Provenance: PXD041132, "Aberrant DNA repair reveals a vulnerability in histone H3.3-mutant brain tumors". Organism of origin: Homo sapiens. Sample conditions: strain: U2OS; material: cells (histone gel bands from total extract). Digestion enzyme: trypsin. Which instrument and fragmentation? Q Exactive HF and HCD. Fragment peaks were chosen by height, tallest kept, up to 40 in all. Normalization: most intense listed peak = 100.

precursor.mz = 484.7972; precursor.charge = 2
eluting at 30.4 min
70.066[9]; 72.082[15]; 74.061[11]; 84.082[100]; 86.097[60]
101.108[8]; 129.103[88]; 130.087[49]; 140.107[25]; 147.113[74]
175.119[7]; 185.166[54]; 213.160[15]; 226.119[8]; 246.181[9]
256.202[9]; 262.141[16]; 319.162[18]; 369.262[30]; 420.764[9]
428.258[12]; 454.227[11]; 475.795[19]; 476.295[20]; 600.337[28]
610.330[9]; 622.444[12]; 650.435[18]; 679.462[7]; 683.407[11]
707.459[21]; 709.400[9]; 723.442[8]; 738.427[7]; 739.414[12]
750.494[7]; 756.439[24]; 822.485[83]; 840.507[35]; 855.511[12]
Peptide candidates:
- LVRPK[+56.0262]GDK | 90%
Modified residues: propionylation on K5
Chemical formula: C43H77N13O12
Calculated monoisotopic mass: 967.5815 Da
Precursor error: -1.7 ppm
Explained intensity: 84%
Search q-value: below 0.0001
Protein match: Serpin H1 (SERPINH1, P50454)
Protein positions: 406-413
Neutral mass: 967.580 Da
Order taken from the database: P4-K5
Explained peaks: 70.07 -> imm(P) | 72.08 -> imm(V) | 84.08 -> imm(K-NH3) | 86.10 -> imm(L/I) | 101.11 -> imm(K) | 129.10 -> y1-H2O | 130.09 -> y1-NH3 | 147.11 -> y1 | 185.17 -> a2 | 213.16 -> b2 | 262.14 -> y2 | 319.16 -> y3 | 369.26 -> b3 | 428.26 -> y7++ | 454.23 -> internal-PK[+56.0262]GD | 475.80 -> precursor-H2O++ | 476.30 -> precursor-H2O++ M+1 | 600.34 -> y5 | 622.44 -> a5 | 650.44 -> b5 | 679.46 -> a6 | 707.46 -> b6 | 738.43 -> y6-H2O | 739.41 -> y6-NH3 | 756.44 -> y6 | 822.49 -> b7 | 855.51 -> y7